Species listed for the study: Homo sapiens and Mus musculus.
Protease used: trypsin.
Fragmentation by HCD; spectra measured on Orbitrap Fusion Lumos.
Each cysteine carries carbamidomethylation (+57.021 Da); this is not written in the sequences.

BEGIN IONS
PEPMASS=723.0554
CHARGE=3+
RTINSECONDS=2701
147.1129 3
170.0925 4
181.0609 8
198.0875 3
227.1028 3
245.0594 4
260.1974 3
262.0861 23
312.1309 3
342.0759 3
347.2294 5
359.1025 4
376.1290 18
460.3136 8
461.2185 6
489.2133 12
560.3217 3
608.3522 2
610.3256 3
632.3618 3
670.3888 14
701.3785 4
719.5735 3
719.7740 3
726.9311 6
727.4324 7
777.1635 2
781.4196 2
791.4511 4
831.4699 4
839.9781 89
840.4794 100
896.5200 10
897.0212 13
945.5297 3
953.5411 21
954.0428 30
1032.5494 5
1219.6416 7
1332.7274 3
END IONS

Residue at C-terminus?
Lysine [K].

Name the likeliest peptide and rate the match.
NM(+15.99)NLPEIPRNINIGDISIK (confidence 99%)

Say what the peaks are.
[(840.4794, "y15²⁺ 13C"), (839.9781, "y15²⁺"), (954.0428, "y17²⁺ 13C"), (262.0861, "b2"), (953.5411, "y17²⁺"), (376.1290, "b3"), (670.3888, "y12²⁺"), (897.0212, "y16²⁺ 13C"), (489.2133, "b4"), (896.5200, "y16²⁺"), (460.3136, "y4"), (727.4324, "y7-H2O"), (461.2185, "a4"), (726.9311, "y13²⁺"), (347.2294, "y3"), (359.1025, "b3-NH3"), (245.0594, "b2-NH3"), (791.4511, "y14²⁺"), (831.4699, "y15-NH3²⁺"), (147.1129, "y1"), (198.0875, "b2-CH4SO"), (260.1974, "y2"), (632.3618, "y6"), (312.1309, "b3-CH4SO"), (227.1028, "int(PE)")]

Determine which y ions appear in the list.
y1, y2, y3, y4, y6, y12, y13, y14, y15, y16 and y17.

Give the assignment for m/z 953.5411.
What appears at m/z 953.5411 is y17²⁺, namely the last 17 residues (NLPEIPRNINIGDISIK), charge 2+.